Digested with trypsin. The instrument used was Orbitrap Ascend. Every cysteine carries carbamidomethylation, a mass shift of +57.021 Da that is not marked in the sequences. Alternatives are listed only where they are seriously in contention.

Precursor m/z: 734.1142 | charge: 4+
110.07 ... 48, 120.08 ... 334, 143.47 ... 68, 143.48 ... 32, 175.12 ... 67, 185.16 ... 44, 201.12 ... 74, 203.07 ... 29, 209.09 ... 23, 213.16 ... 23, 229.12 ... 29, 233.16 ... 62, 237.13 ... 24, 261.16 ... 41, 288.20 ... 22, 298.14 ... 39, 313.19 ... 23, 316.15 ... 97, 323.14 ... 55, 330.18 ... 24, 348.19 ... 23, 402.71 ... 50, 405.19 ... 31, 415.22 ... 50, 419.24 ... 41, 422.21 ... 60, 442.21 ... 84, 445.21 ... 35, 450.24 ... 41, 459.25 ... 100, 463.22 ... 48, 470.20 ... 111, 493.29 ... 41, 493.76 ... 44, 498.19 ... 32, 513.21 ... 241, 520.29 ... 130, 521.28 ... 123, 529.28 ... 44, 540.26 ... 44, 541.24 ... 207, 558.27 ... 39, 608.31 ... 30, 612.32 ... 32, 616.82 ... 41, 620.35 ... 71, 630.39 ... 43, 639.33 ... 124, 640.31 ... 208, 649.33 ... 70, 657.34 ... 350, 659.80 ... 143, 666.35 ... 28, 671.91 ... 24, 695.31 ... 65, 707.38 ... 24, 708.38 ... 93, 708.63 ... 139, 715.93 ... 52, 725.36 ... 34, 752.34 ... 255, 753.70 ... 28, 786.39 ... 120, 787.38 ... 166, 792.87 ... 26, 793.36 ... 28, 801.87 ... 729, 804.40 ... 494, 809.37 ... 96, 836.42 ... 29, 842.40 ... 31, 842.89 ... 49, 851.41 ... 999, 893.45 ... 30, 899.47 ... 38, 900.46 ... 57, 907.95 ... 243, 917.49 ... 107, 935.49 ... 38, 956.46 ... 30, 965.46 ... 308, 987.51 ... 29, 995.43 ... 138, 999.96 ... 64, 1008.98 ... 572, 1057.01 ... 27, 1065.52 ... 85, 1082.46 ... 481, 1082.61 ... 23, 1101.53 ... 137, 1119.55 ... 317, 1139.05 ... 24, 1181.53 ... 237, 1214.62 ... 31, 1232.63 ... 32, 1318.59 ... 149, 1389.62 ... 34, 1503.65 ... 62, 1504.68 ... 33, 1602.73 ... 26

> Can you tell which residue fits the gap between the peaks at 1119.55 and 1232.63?
The observed gap, 113.08, agrees with the residue mass of leucine or isoleucine (L/I), 113.08.

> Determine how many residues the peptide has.
Residues: 26.

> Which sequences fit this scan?
QPNFAVFLSDIVVNAHVSGECETMLR (confidence 99%)

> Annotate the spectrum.
  851.41 y15++
  801.87 y14++
  1008.98 y18++
  804.40 b7
  1082.46 y9
  657.34 b6
  120.08 immonium F
  1119.55 b10
  965.46 y17++
  752.34 y13++
  907.95 y16++
  1181.53 y10
  640.31 b6-NH3
  541.24 b5-NH3
  787.38 b7-NH3
  1318.59 y11
  659.80 y11++
  995.43 y8
  1101.53 b10-H2O
  520.29 y4
  639.33 b6-H2O
  786.39 b7-H2O
  470.20 b4-NH3
  917.49 b8
  316.15 internal-LSD
  809.37 y6
  1065.52 y19++
  201.12 internal-LS
  649.33 y5
  175.12 y1
  695.31 y12++
  999.96 y18-H2O++
  233.16 internal-FL-CO
  1503.65 y13
  422.21 internal-VNAH
  900.46 b8-NH3
  323.14 b3-NH3
  415.22 internal-SDIV
  842.89 y15-NH3++
  463.22 internal-FLSD
  110.07 immonium H
  540.26 b5-H2O
  185.16 internal-IV-CO
  529.28 internal-PNFAV
  261.16 internal-FL
  419.24 y3
  298.14 internal-LSD-H2O
  558.27 b5
  1389.62 y12
  1232.63 b11
  1214.62 b11-H2O
  405.19 y6++
  842.40 y15-H2O++
  956.46 y17-H2O++
  203.07 internal-SD
  229.12 internal-DI
  793.36 y14-NH3++
  1057.01 y19-NH3++
  792.87 y14-H2O++
  1602.73 y14
  1139.05 y20++
  237.13 internal-HV
  330.18 internal-FLS-H2O
  209.09 b2-NH3
  348.19 internal-FLS
  313.19 internal-VVN
  213.16 internal-IV
  288.20 y2